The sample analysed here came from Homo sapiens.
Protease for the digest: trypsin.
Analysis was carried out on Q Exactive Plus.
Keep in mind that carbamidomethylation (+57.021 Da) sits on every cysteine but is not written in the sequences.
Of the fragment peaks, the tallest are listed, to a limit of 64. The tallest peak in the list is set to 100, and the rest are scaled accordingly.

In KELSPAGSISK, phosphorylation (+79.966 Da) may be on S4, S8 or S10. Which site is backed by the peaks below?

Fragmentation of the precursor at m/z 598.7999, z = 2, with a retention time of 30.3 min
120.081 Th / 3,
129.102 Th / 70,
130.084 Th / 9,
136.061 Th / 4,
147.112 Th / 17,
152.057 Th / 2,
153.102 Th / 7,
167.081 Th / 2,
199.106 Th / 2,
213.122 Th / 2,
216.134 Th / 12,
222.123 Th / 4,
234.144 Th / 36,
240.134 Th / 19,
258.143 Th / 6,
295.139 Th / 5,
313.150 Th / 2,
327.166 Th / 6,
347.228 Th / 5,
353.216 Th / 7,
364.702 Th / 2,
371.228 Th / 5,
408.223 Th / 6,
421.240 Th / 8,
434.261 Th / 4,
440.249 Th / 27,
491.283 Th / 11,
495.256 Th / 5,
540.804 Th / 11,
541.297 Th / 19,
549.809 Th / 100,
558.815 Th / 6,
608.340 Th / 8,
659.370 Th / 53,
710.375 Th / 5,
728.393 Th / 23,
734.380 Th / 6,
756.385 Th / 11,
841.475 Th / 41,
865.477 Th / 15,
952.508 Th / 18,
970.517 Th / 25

The signal assigned to y4 at 434.261, y5 at 491.283 and y7 at 659.370 is compatible with S4 and not with S8. Checked against y2 at 234.144, y5 at 491.283 and y7 at 659.370: S4 fits, no fit for S10. The site is S4, that is, KELS(ph)PAGSISK.

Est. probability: 99%
Fragment matches: p-H3PO4++ at 549.809; y1-H2O at 129.102; y7 at 659.370; y9-H3PO4 at 841.475; y2 at 234.144; b4-H3PO4 at 440.249; y10-H3PO4 at 970.517; y8-H3PO4 at 728.393; b2-H2O at 240.134; b10-H3PO4 at 952.508; y1 at 147.112; b9-H3PO4 at 865.477; y2-H2O at 216.134; y5 at 491.283; y1-NH3 at 130.084; y9-H3PO4++ at 421.240; b6-H3PO4 at 608.340; b3-H2O at 353.216; b2 at 258.143; y3 at 347.228; b3 at 371.228; y4 at 434.261; int PAGS at 313.150; y8-H3PO4++ at 364.702